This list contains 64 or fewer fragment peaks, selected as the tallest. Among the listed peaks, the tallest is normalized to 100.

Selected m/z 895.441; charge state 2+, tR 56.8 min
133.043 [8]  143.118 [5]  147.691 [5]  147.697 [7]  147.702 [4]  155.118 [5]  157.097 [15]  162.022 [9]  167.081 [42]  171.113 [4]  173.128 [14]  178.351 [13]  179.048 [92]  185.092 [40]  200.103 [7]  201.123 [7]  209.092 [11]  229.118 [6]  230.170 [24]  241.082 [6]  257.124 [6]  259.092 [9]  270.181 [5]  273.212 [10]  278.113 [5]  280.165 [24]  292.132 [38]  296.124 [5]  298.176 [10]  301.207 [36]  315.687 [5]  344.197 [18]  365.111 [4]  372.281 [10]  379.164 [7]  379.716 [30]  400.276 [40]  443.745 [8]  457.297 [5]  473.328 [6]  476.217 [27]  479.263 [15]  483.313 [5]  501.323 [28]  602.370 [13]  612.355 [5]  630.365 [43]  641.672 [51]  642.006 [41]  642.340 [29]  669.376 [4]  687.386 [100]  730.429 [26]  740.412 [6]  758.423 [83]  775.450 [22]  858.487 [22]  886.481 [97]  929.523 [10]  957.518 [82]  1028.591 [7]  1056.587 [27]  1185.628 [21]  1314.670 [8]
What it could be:
1. [+229.1629]-AVTEGAQAVEEPSIC[+57.0215] (99%)
Elemental formula: C72[13C]4H125N18[15N]O28S; Matched intensity: 79%; Bonds covered: 14 of 14; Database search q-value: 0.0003
Assignments:
mz,ion
133.043,Imm-C(cam)
143.118,int. AV-CO
157.097,int. PS-CO
167.081,int. PS-H2O
171.113,int. AV
173.128,int. VT-CO
179.048,y1
185.092,int. PS
200.103,int. AQ
201.123,int. VT
229.118,int. VE
230.170,tag ion
241.082,int. EE-H2O
257.124,int. GAQ
259.092,int. EE
273.212,a1
280.165,int. PSI-H2O
292.132,y2
298.176,int. PSI
301.207,b1
372.281,a2
379.164,y3
400.276,b2
473.328,a3
476.217,y4
483.313,b3-H2O
501.323,b3
602.370,a4
612.355,b4-H2O
630.365,b4
669.376,b5-H2O
687.386,b5
730.429,a6
740.412,b6-H2O
758.423,b6
858.487,a7
886.481,b7
929.523,a8
957.518,b8
1028.591,a9
1056.587,b9
1185.628,b10
1314.670,b11

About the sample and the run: Species in the dataset: Homo sapiens and Mus musculus. The sample: material: patient-derived xenograft tumor; clinical group: ER-positive breast cancer; fraction: 05. Proteins were digested with trypsin. Fragmentation by HCD; spectra measured on LTQ Orbitrap.